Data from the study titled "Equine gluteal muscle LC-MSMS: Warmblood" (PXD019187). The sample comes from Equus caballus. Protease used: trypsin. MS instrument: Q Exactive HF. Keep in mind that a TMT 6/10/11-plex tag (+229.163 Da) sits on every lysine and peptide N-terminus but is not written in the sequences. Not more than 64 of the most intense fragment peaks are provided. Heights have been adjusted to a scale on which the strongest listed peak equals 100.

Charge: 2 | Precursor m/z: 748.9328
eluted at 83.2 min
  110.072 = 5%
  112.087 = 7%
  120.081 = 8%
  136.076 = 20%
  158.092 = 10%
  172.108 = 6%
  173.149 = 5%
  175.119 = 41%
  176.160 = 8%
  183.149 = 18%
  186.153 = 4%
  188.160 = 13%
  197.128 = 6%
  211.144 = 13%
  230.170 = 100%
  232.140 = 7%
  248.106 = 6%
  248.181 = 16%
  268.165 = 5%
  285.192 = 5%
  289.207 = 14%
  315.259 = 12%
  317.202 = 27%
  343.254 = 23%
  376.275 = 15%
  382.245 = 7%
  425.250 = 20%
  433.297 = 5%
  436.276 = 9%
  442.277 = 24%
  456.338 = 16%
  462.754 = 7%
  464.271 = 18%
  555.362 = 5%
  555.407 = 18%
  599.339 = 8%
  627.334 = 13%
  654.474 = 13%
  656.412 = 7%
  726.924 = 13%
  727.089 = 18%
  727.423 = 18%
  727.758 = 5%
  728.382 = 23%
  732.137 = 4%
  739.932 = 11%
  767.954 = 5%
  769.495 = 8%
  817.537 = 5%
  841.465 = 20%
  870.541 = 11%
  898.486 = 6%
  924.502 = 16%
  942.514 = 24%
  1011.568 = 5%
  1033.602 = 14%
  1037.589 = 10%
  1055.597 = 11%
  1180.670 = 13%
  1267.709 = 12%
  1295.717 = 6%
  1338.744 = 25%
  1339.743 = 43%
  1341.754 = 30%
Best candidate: SFYTLTLPLGR (99%)
Theoretical neutral mass: 1495.8602 Da
Precursor mass error: -6.1 ppm
Cleavages seen: 9 of 10
Protein: Epoxide hydrolase 1 (EPHX1, A0A9L0TSG4)
Residues: 359-369
Taxon: Equus caballus
Neutral mass: 1495.851 Da
Residues the ladder does not order: P8-L9
Fragment matches: 112.09 imm(R-NH3), 120.08 imm(F), 136.08 imm(Y), 158.09 y1-NH3, 175.12 y1, 183.15 internal LP-CO, 211.14 internal LP, 230.17 intact tag, 232.14 y2, 268.17 internal PLG, 289.21 a1, 317.20 b1, 425.25 y4-NH3, 436.28 a2, 442.28 y4, 464.27 b2, 555.36 y5, 599.34 a3, 627.33 b3, 656.41 y6, 728.38 b4, 739.93 precursor-H2O++, 769.50 y7, 841.47 b5, 870.54 y8, 924.50 b6-H2O, 942.51 b6, 1033.60 y9, 1037.59 b7-H2O, 1055.60 b7, 1180.67 y10